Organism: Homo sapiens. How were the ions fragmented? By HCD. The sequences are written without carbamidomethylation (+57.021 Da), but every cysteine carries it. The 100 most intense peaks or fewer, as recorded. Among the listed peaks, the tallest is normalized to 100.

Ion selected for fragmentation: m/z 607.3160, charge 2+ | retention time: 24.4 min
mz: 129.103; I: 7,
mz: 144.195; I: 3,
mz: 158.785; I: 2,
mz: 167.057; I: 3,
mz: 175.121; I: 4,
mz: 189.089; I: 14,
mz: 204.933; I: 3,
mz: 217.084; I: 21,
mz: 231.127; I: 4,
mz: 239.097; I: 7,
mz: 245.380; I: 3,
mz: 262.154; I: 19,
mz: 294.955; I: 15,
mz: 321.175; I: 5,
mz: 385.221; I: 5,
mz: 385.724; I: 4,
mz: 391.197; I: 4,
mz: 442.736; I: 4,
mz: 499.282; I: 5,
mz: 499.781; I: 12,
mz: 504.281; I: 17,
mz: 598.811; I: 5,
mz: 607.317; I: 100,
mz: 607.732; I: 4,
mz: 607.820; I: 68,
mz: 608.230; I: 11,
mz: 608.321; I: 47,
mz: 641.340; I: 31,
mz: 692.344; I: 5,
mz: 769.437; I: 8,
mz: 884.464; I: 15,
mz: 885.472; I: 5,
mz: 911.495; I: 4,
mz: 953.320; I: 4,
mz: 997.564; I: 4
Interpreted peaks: 175.121 [y1 +R]; 262.154 [y2 +S]; 391.197 [y3 +E]; 504.281 [y4 +L]; 641.340 [y5 +H]; 321.175 [y5++]; 769.437 [y6 +K]; 385.221 [y6++]; 884.464 [y7 +D]; 442.736 [y7++]; 997.564 [y8 +L]; 499.282 [y8++]; 217.084 [b2 +SE]; 692.344 [b6-H2O]; 189.089 [a2]; 598.811 [prec-NH3++]; 607.317 [prec++]; 385.724 [y6++ isotope]; 607.820 [prec++ isotope]; 608.321 [prec++ 2nd isotope]; 885.472 [y7 isotope]
Top candidate: SELDKHLESR (firm)
PTMs: none
Error: +6.2 ppm
Share of listed intensity explained: 83%
Cleavages seen: 8 of 9
Protein match: Protein phosphatase 1B (PPM1B, O75688)
Position in protein: 310-319
Species: Homo sapiens
Neutral mass: 1212.617 Da